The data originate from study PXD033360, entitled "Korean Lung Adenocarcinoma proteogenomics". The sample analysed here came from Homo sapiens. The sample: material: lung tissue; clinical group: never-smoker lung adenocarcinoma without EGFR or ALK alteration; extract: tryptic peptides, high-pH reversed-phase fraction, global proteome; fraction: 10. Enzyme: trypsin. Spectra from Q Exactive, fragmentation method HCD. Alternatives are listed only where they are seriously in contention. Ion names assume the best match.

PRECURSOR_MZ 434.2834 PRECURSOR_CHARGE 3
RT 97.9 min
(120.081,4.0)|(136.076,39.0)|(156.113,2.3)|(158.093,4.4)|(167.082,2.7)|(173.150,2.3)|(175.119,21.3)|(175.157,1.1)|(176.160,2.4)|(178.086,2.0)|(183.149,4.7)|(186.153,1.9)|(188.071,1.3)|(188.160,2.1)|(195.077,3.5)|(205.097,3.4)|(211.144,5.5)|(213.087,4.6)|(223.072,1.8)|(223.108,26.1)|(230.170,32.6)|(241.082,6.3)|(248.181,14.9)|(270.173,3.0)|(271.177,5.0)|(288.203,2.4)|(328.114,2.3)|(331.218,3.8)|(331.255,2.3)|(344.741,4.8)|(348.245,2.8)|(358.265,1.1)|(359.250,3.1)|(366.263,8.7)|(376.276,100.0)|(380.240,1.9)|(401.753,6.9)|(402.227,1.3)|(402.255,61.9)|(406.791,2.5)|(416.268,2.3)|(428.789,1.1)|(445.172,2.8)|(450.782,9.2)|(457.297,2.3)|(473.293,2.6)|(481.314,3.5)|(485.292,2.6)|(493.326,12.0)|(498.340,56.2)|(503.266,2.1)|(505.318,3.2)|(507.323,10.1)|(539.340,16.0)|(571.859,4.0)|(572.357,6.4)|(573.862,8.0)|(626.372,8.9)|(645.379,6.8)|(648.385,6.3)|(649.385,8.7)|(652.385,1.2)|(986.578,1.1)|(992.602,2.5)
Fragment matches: {"y1 +R": 175.119, "y2 +I": 288.203, "y4 +PI": 498.340, "b1 +(+229.16)-T": 331.218, "b2^2+ +K(+229.16)": 344.741, "b3^2+ +D": 402.255, "b4^2+ +P": 450.782, "b5^2+ +I": 507.323, "y1-NH3": 158.093, "y2-NH3": 271.177, "y4-NH3": 481.314, "cleaved tag": 230.170}
Best candidate: (+229.16)-TK(+229.16)DPIIR (confidence 0.50); alternatively (+229.16)-TK(+229.16)DPLLR (confidence 0.50)
These differ only by I and L, which have the same mass.
Precursor neutral mass: 1299.828 Da